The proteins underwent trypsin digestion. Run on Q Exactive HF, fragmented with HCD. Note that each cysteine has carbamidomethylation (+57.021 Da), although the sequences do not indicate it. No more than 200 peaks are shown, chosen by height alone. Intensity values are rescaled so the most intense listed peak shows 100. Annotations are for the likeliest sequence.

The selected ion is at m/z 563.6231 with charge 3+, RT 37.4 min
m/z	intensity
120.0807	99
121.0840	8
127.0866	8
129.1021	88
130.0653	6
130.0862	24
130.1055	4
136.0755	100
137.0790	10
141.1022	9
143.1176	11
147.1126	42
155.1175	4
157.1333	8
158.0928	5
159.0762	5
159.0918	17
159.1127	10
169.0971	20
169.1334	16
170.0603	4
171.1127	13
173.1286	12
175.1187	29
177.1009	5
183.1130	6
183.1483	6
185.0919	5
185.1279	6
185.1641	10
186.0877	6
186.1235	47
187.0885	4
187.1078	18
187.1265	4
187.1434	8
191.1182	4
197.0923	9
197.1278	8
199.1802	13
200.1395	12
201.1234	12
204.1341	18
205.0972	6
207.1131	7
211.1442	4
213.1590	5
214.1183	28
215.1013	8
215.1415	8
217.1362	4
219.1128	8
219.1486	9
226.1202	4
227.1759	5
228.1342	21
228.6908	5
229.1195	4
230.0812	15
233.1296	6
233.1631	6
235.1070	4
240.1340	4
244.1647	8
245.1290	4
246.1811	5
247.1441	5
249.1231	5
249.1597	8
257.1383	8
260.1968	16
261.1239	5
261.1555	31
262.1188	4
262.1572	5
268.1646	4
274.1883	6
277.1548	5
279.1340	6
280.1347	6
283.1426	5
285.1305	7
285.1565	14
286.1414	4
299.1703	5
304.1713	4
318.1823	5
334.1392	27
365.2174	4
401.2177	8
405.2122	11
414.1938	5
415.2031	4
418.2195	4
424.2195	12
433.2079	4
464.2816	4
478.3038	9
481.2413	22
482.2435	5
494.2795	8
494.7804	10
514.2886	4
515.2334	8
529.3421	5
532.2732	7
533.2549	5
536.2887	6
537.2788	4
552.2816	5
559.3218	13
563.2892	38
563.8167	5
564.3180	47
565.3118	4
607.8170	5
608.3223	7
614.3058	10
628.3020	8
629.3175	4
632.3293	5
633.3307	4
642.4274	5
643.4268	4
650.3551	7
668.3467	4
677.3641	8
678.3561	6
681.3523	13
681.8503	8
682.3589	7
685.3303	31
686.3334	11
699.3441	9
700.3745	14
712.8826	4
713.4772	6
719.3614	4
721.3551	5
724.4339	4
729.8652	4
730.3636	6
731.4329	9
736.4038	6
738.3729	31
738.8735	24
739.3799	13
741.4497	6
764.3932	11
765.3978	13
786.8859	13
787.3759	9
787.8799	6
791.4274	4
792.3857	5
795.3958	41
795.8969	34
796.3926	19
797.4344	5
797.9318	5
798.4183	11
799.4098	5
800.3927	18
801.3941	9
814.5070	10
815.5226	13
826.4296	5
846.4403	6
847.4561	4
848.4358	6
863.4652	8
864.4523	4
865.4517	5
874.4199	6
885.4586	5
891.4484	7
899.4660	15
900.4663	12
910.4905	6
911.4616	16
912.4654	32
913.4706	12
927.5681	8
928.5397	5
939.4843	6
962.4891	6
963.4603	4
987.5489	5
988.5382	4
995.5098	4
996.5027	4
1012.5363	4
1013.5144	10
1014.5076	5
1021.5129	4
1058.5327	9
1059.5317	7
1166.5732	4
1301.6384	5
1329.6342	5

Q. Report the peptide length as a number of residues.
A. Its length is 15 residues.

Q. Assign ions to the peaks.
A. 120.0807 -> immonium F, 121.0840 -> immonium F isotope, 129.1021 -> y1-H2O, 130.0862 -> y1-NH3, 130.1055 -> y1-H2O isotope, 136.0755 -> immonium Y, 137.0790 -> immonium Y isotope, 143.1176 -> internal-LG-CO, 147.1126 -> y1, 171.1127 -> internal-LG, 177.1009 -> internal-GF-CO, 186.1235 -> a2, 187.1078 -> y2-NH3, 187.1265 -> a2 isotope, 197.0923 -> b2-NH3, 204.1341 -> y2, 205.0972 -> internal-GF, 214.1183 -> b2, 233.1296 -> internal-PY-CO, 249.1597 -> internal-YL-CO, 261.1239 -> internal-PY, 261.1555 -> y3, 262.1188 -> internal-NF, 262.1572 -> y3 isotope, 277.1548 -> internal-YL, 318.1823 -> internal-LGF, 418.2195 -> internal-NFR, 424.2195 -> y4, 481.2413 -> y5, 482.2435 -> y5 isotope, 607.8170 -> y11++, 608.3223 -> y11++ isotope, 614.3058 -> b5-NH3, 628.3020 -> y6, 681.3523 -> y12++, 681.8503 -> y12++ isotope, 685.3303 -> y7, 686.3334 -> y7 isotope, 729.8652 -> y13-NH3++, 730.3636 -> y13-NH3++ isotope, 738.3729 -> y13++, 738.8735 -> y13++ isotope, 739.3799 -> y13++ 2nd isotope, 786.8859 -> y14-NH3++, 795.3958 -> y14++, 795.8969 -> y14++ isotope, 796.3926 -> y14++ 2nd isotope, 798.4183 -> y8, 874.4199 -> b7-NH3, 891.4484 -> b7, 1058.5327 -> y10, 1059.5317 -> y10 isotope

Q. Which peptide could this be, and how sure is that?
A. {"VNNFRPYLGFGYGGK": "99%"}

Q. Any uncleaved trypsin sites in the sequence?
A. The peptide contains none.

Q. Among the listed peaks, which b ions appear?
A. b2 and b7.

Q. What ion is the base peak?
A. m/z 136.0755 is immonium Y: the immonium ion of tyrosine.

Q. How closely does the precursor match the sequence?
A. Calculated m/z 563.6230 implies an error of +0.2 ppm.